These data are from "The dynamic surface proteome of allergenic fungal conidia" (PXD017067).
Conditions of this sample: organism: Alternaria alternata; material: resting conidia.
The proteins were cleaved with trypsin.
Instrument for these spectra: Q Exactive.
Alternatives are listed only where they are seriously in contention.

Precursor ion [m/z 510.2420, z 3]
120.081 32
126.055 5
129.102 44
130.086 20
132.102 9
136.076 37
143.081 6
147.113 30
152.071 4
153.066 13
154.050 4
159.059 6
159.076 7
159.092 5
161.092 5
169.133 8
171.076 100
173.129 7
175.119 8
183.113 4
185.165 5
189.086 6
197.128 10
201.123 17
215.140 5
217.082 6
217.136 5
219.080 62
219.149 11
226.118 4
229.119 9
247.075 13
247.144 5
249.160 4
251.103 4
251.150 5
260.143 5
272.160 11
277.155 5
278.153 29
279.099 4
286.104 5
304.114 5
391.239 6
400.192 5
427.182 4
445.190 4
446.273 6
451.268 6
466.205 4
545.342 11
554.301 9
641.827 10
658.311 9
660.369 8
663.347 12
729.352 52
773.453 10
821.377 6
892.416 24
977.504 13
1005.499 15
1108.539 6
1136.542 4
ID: DMAGRDLTDYLMK (fairly confident, 90%)
Formula: C64H105N17O22S2; Monoisotopic mass: 1527.7062 Da; Mass error: -1.3 ppm; Share of listed intensity explained: 34%; Bond coverage: 5 of 12; Precursor neutral mass: 1527.704 Da; Residues the ladder does not order: D1-M2, A3-D9
Fragment matches: y1-H2O = 129.10, y1-NH3 = 130.09, Y immonium = 136.08, y1 = 147.11, a2 = 219.08, b2 = 247.08, y2-H2O = 260.14, y2 = 278.15, y3 = 391.24, internal-AGRD = 400.19, internal-DLTD = 445.19, y4 = 554.30, y11 2+ = 641.83